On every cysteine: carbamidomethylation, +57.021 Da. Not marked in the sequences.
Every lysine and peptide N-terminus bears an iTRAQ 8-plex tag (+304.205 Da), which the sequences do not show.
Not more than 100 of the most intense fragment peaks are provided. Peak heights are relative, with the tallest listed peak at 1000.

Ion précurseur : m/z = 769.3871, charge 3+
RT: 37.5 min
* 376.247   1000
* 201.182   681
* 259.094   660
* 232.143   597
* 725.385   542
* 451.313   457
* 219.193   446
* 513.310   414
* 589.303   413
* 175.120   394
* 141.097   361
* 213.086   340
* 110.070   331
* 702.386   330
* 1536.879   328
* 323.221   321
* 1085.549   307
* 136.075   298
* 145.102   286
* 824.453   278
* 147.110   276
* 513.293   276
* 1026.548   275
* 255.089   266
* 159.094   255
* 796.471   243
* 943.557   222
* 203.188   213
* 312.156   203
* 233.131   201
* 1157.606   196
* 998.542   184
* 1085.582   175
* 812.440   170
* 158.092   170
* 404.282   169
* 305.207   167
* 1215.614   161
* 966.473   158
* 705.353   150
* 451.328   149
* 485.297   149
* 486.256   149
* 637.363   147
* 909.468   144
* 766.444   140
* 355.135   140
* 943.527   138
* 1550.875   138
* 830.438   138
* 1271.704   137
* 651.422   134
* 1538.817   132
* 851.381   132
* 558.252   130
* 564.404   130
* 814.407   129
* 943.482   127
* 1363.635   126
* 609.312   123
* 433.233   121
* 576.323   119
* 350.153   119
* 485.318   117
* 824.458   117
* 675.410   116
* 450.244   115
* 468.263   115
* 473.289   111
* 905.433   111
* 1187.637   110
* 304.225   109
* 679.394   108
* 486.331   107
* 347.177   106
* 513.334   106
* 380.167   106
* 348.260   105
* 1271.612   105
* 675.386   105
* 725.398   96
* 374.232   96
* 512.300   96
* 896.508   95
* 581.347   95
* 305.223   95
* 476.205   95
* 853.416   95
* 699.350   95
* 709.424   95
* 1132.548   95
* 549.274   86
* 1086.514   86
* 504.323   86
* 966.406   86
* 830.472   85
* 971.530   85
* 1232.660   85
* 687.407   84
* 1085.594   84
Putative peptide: AHPDVFNMM(ox)LQILEDGR
P(correct): 0.50
Other contenders: AHPDVFNM(ox)MLQILEDGR (0.45)
The fragments leave the site open.
Precursor neutral mass: 2305.139 Da
What each peak is (best match): y1 (175.120); y2 (232.143); y4 (476.205); y5 (589.303); y6 (702.386); y7 (830.438); y8 (943.527); b1 (376.247); b2 (513.310); b4 (725.385); b5 (824.458); b6 (971.530); b7 (1085.582); b9 (1363.635); y1-17 (158.092); y7-18 (812.440); y10-64 (1157.606); a1 (348.260); a2 (485.318); int PDV (312.156); imm. H (110.070)

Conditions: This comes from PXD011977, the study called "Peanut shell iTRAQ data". The sample was prepared from Arachis hypogaea. Sample conditions: run type: fraction series; material: shell; extract: high-pH reversed-phase peptide fraction; itraq channels: mixed treatment conditions. Proteins were digested with trypsin. The instrument in this experiment was TripleTOF 5600.